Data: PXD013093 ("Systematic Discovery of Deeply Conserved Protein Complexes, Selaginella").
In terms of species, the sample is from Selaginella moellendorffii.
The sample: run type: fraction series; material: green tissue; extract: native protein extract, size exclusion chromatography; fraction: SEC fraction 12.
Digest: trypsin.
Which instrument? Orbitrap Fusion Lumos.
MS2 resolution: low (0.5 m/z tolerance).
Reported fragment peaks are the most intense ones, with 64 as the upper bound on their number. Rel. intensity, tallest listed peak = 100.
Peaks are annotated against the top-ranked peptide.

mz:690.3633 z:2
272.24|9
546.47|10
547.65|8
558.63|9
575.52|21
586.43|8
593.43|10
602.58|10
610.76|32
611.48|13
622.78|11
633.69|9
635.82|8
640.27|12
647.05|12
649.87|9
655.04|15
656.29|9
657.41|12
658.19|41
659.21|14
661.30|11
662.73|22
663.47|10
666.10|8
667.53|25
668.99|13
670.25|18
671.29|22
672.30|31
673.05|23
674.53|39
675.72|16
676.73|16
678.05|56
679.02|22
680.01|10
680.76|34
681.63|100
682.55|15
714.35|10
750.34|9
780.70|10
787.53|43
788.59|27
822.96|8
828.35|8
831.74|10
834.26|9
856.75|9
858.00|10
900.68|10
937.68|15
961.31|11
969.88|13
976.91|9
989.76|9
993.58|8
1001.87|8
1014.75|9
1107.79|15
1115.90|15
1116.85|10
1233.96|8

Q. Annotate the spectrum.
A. 546.47 -> y6, 674.53 -> y7, 787.53 -> y8, 900.68 -> y9, 1001.87 -> y10, 1115.90 -> y11, 558.63 -> y11++, 640.27 -> y12++, 593.43 -> b5, 657.41 -> y7-NH3, 575.52 -> b5-H2O, 681.63 -> parent-H2O++, 675.72 -> y7 M+1, 788.59 -> y8 M+1, 1116.85 -> y11 M+1

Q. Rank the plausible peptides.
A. TYNTLIQAAGEAK
Chance of being right: 99%

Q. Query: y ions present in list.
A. y6, y7, y8, y9, y10, y11 and y12.

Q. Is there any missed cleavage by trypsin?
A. No site was missed.

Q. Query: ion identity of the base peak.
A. m/z 681.63 = parent-H2O++; the whole peptide after loss of water.

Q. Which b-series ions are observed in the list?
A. b5.